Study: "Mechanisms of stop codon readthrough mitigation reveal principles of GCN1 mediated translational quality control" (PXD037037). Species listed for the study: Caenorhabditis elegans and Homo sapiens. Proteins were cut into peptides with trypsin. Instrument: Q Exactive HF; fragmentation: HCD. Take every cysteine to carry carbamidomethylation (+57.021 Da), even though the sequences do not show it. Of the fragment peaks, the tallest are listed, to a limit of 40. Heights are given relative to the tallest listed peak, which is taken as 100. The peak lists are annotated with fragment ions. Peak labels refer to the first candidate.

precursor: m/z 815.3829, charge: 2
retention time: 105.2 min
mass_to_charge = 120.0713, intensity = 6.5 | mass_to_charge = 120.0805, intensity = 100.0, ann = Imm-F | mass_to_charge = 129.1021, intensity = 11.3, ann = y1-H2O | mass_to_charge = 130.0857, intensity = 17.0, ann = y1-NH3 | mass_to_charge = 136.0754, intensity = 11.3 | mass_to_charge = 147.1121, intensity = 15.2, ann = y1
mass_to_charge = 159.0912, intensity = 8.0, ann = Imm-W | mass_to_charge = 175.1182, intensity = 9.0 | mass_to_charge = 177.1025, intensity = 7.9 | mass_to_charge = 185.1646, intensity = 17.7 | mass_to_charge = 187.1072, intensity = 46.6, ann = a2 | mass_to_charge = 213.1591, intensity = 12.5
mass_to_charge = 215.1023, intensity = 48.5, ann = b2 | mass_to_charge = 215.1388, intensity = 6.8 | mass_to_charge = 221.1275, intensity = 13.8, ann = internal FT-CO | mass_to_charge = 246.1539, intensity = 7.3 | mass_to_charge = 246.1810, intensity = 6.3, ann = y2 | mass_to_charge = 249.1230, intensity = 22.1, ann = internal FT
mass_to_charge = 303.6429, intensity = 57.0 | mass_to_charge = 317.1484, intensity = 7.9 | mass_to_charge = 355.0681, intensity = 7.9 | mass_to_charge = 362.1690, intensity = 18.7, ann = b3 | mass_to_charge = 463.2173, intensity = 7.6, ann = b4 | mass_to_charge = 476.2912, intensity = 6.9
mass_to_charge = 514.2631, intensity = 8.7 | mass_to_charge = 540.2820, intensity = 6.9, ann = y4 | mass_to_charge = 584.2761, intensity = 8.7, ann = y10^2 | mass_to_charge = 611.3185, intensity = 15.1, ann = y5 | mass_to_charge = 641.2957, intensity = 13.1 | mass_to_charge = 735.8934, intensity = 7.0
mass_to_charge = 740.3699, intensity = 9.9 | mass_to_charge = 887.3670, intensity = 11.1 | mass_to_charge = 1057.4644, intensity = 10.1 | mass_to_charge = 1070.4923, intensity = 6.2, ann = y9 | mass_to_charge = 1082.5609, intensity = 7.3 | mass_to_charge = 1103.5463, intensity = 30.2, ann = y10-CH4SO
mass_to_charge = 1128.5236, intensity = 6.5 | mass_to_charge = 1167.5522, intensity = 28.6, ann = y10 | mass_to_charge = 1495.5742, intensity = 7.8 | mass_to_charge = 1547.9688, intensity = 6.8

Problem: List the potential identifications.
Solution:
- DVFTPGSWEAFM[+15.9949]VK: 99%